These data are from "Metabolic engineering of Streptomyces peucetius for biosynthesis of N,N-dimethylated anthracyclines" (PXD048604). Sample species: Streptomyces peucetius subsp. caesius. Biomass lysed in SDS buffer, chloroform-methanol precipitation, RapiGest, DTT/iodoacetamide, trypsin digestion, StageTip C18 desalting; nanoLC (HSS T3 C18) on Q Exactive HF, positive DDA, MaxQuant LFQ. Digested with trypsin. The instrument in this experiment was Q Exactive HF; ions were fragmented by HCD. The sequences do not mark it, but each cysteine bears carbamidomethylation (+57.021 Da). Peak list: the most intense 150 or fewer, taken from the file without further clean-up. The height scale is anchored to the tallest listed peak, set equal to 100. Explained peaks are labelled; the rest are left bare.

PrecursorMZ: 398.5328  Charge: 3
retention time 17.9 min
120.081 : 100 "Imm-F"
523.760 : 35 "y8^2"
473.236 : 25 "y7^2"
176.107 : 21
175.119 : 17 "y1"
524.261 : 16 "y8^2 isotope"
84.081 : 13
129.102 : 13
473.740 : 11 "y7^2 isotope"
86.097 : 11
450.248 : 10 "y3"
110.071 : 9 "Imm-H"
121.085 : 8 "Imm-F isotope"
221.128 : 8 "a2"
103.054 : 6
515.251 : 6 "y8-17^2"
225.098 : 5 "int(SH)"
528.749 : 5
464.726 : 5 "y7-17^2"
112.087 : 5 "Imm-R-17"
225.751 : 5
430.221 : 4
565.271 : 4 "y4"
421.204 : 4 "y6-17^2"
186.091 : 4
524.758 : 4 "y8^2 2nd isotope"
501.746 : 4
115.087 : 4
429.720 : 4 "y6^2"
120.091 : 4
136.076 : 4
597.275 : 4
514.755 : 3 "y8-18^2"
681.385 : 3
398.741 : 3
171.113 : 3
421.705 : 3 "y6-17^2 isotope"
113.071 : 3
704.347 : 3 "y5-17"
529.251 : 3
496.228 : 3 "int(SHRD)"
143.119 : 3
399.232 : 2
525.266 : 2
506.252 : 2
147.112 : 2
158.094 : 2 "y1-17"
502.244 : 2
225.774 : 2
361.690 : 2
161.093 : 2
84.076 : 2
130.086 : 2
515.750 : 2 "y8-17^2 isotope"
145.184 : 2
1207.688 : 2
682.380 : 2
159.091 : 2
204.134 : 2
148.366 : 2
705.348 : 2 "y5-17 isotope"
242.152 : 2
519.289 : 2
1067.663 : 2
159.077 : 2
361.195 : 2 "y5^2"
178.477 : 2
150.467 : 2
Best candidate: FTSHRDFQR
Confidence: very high
Alternatives: none
Modified residues: none
Chemical formula: C52H76N18O15
Theoretical neutral mass: 1192.5738 Da
Explained intensity: 64%
Bond coverage: 7 of 8
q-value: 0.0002
Neutral mass: 1192.577 Da
Residues whose order the peaks leave open: F7-Q8